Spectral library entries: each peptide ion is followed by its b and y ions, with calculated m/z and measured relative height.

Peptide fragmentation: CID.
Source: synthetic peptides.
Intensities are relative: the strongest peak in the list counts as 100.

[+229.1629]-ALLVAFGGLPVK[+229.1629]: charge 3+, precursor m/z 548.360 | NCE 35
286.702 ... 41% y(3)^2
376.276 ... 21% y(1)
400.266 ... 1% y(6)^2
414.291 ... 1% b(2)
473.800 ... 4% y(7)^2
475.344 ... 5% y(2)
509.318 ... 3% y(8)^2
527.375 ... 7% b(3)
572.397 ... 100% y(3)
697.481 ... 3% b(5)
742.502 ... 1% y(5)
844.549 ... 3% b(6)
958.592 ... 22% b(8)
1071.676 ... 14% b(9)

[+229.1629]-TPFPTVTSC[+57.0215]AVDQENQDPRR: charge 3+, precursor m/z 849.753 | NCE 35
272.154 ... 9% y(4)^2
331.218 ... 19% b(1)
336.183 ... 1% y(5)^2
393.204 ... 9% y(6)^2
428.271 ... 100% b(2)
457.726 ... 4% y(7)^2
521.755 ... 53% y(8)^2
543.300 ... 4% y(4)
575.339 ... 24% b(3)
579.268 ... 5% y(9)^2
628.803 ... 2% y(10)^2
664.321 ... 4% y(11)^2
671.358 ... 9% y(5)
672.392 ... 3% b(4)
744.336 ... 6% y(12)^2
773.440 ... 15% b(5)
785.401 ... 36% y(6)
787.852 ... 14% y(13)^2
838.376 ... 9% y(14)^2
872.508 ... 24% b(6)
887.910 ... 3% y(15)^2
914.444 ... 10% y(7)
938.434 ... 8% y(16)^2
973.556 ... 14% b(7)
986.961 ... 11% y(17)^2
1042.502 ... 18% y(8)
1060.588 ... 15% b(8)
1109.021 ... 67% y(19)^2
1157.529 ... 5% y(9)
1187.071 ... 20% b(19)^2
1220.618 ... 6% b(9)
1256.598 ... 3% y(10)
1291.655 ... 11% b(10)
1390.724 ... 34% b(11)
1487.666 ... 3% y(12)
1505.751 ... 50% b(12)
1633.809 ... 5% b(13)
1762.852 ... 5% b(14)
1876.895 ... 1% b(15)

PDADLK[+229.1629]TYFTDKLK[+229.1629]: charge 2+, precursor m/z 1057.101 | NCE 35
376.276 ... 47% y(1)
485.774 ... 2% b(7)^2
617.455 ... 12% y(3)
732.482 ... 100% y(4)
801.487 ... 3% y(9)^2
951.061 ... 3% y(12)^2
970.541 ... 2% b(7)
980.598 ... 3% y(6)
1381.720 ... 66% b(10)
1496.747 ... 9% b(11)
1737.926 ... 45% b(13)

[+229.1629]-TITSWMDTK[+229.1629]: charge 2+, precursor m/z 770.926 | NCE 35
331.218 ... 16% b(1)
376.276 ... 10% y(1)
444.302 ... 17% b(2)
477.323 ... 100% y(2)
545.350 ... 15% b(3)
592.350 ... 14% y(3)
632.382 ... 14% b(4)
723.391 ... 21% y(4)
818.461 ... 11% b(5)
909.470 ... 18% y(5)
949.501 ... 11% b(6)
996.502 ... 21% y(6)
1064.528 ... 90% b(7)
1097.550 ... 30% y(7)
1165.576 ... 4% b(8)
1210.634 ... 14% y(8)

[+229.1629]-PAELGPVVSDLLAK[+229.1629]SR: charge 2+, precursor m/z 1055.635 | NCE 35
398.260 ... 16% b(2)
527.303 ... 67% b(3)
559.840 ... 2% y(8)^2
619.409 ... 5% y(3)
640.387 ... 37% b(4)
690.446 ... 8% y(4)
697.408 ... 36% b(5)
707.435 ... 2% y(11)^2
735.946 ... 5% y(12)^2
792.488 ... 6% y(13)^2
794.461 ... 4% b(6)
803.530 ... 6% y(5)
857.009 ... 7% y(14)^2
892.528 ... 2% y(15)^2
893.529 ... 17% b(7)
916.614 ... 100% y(6)
925.064 ... 9% b(14)^2
968.580 ... 12% b(15)^2
992.598 ... 19% b(8)
1031.641 ... 8% y(7)
1079.630 ... 4% b(9)
1118.673 ... 26% y(8)
1194.657 ... 65% b(10)
1217.741 ... 16% y(9)
1307.741 ... 6% b(11)
1316.810 ... 3% y(10)
1413.863 ... 49% y(11)
1420.825 ... 6% b(12)
1470.884 ... 72% y(12)
1491.862 ... 4% b(13)
1583.968 ... 34% y(13)
1713.011 ... 9% y(14)
1784.048 ... 4% y(15)
1849.120 ... 3% b(14)
1936.152 ... 7% b(15)

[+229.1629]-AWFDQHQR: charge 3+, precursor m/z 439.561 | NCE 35
175.119 ... 13% y(1)
220.622 ... 22% y(3)^2
284.651 ... 20% y(4)^2
301.207 ... 5% b(1)
303.178 ... 60% y(2)
342.165 ... 9% y(5)^2
415.699 ... 4% y(6)^2
487.287 ... 25% b(2)
507.753 ... 16% b(6)^2
508.738 ... 4% y(7)^2
568.295 ... 15% y(4)
571.783 ... 13% b(7)^2
634.355 ... 18% b(3)
683.322 ... 11% y(5)
749.382 ... 100% b(4)
877.441 ... 13% b(5)

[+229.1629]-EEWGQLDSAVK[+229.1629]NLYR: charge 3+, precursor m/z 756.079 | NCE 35
338.182 ... 1% y(2)
359.213 ... 6% b(1)
451.266 ... 2% y(3)
461.787 ... 2% y(5)^2
488.255 ... 16% b(2)
511.321 ... 3% y(6)^2
546.840 ... 3% y(7)^2
565.309 ... 4% y(4)
590.356 ... 100% y(8)^2
647.869 ... 6% y(9)^2
674.335 ... 9% b(3)
704.411 ... 4% y(10)^2
731.356 ... 6% b(4)
768.441 ... 2% y(11)^2
796.952 ... 10% y(12)^2
851.464 ... 10% b(11)^2
859.415 ... 13% b(5)
889.991 ... 31% y(13)^2
908.486 ... 12% b(12)^2
922.567 ... 4% y(5)
954.512 ... 15% y(14)^2
965.028 ... 10% b(13)^2
972.499 ... 6% b(6)
1021.636 ... 4% y(6)
1046.559 ... 32% b(14)^2
1087.526 ... 52% b(7)
1179.705 ... 4% y(8)
1245.595 ... 2% b(9)
1294.732 ... 2% y(9)
1344.663 ... 1% b(10)